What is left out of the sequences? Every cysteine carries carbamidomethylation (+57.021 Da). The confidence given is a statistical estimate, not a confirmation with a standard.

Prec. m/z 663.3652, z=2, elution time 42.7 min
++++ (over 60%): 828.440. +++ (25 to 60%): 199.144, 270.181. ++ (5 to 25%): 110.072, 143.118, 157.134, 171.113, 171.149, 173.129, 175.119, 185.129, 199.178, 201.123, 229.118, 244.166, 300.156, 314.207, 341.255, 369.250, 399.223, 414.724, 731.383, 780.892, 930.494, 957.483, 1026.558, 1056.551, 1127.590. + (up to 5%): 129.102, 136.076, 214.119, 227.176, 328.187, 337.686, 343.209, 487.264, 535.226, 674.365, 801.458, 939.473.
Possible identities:
* VVAVEPGPSMLAR	99%
Modified residues: none
Precursor error: -1.1 ppm
Bond coverage: 7 of 12
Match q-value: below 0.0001
Protein's organism: Frankia alni
Order not shown by the fragments: P8-A12
Annotated peaks: VA-CO internal = 143.118 | LA-CO internal = 157.134 | VA internal = 171.113 | a2 = 171.149 | y1 = 175.119 | LA internal = 185.129 | b2 = 199.144 | VE-CO internal = 201.123 | VE internal = 229.118 | b3 = 270.181 | AVE internal = 300.156 | y6 2+ = 337.686 | a4 = 341.255 | b4 = 369.250 | VAVE internal = 399.223 | y8 2+ = 414.724 | y6 = 674.365 | y7 = 731.383 | y8 = 828.440 | y9-H2O = 939.473 | y9 = 957.483 | y10 = 1056.551 | y11 = 1127.590

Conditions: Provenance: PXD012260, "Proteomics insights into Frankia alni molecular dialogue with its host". Organism: Frankia alni ACN14a. Recorded for this sample: strain: ACN14a. The protein sample was treated with trypsin for digestion. Note that the instrument was Q Exactive.